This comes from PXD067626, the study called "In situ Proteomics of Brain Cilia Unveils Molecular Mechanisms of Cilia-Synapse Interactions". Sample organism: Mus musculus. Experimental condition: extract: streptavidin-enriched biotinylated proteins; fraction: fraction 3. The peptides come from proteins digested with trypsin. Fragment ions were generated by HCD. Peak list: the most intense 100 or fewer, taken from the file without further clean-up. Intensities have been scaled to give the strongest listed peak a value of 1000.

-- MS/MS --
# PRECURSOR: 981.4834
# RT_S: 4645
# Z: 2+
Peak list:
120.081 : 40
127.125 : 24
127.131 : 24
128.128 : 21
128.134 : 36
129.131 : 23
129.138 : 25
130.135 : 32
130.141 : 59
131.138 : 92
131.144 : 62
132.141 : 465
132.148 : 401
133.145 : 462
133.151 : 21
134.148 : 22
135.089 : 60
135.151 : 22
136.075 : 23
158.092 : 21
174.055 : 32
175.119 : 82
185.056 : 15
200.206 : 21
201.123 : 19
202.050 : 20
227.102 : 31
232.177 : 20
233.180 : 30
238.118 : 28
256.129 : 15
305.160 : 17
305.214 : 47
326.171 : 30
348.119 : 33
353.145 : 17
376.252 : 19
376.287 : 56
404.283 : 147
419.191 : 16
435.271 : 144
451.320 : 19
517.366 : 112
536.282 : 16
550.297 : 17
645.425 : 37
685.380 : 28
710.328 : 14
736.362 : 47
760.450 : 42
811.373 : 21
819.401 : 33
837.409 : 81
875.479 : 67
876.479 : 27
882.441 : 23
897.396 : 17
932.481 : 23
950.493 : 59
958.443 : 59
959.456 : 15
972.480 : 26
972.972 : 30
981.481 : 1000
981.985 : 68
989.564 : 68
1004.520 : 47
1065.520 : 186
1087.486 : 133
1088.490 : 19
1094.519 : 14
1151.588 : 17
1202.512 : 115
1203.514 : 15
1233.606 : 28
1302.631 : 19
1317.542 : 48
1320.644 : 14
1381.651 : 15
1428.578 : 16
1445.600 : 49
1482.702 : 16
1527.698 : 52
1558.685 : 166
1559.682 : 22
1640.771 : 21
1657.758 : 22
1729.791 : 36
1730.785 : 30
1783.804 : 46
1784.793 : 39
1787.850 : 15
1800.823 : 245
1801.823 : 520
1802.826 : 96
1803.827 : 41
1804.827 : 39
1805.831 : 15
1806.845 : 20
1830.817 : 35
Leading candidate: (tmtpro)-VLQDDEFTC(cam)DLFR
Match probability: 0.99
Modifications: a TMTpro tag on the N-terminus and carbamidomethylation on C9 | Formula: C80[13C]7H133N19[15N]2O28S | Theoretical neutral mass: 1960.9525 Da | Precursor error: -0.1 ppm | Matched intensity: 66% | Bonds covered: 12 of 12 | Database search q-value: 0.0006 | Measured neutral mass: 1960.952 Da
Marked peaks: immonium F 120.081, reporter ion 127.125, reporter ion 127.131, reporter ion 128.128, reporter ion 128.134, reporter ion 129.131, reporter ion 129.138, reporter ion 130.135, reporter ion 130.141, reporter ion 131.138, reporter ion 131.144, reporter ion 132.141, reporter ion 132.148, reporter ion 133.145, reporter ion 133.151, reporter ion 134.148, reporter ion 135.151, y1-NH3 158.092, y1 175.119, y2-NH3 305.160, whole tag 305.214, a1 376.287, b1 404.283, y3 435.271, b2 517.366, y4 550.297, b3 645.425, y5 710.328, b4 760.450, y6 811.373, b5 875.479, b5 isotope 876.479, y7 958.443, prec-H2O++ 972.480, prec++ 981.481, prec++ isotope 981.985, b6 1004.520, y8 1087.486, y8 isotope 1088.490, b7 1151.588, y9 1202.512, y9 isotope 1203.514, y10 1317.542, y11-NH3 1428.578, y11 1445.600, b10 1527.698, y12 1558.685, y12 isotope 1559.682, b11 1640.771, b12 1787.850